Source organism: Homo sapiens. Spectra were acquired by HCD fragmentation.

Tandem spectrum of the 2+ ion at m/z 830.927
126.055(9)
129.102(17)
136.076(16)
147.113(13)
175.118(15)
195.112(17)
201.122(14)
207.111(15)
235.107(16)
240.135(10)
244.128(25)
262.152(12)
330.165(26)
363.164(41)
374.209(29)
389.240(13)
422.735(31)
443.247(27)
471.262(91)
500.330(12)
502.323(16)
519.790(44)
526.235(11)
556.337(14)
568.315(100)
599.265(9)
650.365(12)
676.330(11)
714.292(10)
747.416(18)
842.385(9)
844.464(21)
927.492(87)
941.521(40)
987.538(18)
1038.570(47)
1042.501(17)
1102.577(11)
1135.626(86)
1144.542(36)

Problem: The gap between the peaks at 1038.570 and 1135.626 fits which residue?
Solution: Delta = 97.056; match: proline (P) (residue mass 97.053).

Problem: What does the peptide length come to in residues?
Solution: The peptide has 15 residues.

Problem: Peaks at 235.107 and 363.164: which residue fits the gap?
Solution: The difference is 128.057, which corresponds to glutamine (Q), residue mass 128.059.

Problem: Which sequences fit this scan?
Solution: AYQYPPPPPPPPPSR
Chance of being right: 99%

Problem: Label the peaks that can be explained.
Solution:
568.315 → y11++
471.262 → y9++
1135.626 → y11
1038.570 → y10
519.790 → y10++
363.164 → b3
941.521 → y9
422.735 → y8++
374.209 → y7++
844.464 → y8
747.416 → y7
195.112 → internal PP
235.107 → b2
136.076 → immonium Y
175.118 → y1
207.111 → a2
650.365 → y6
262.152 → y2
526.235 → b4

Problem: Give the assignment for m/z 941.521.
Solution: The signal at m/z 941.521 is annotated y9: the last 9 residues (PPPPPPPSR), charge 1+.

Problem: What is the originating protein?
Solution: Probable ATP-dependent RNA helicase DDX17 (DDX17, Q92841), residues 714 to 728.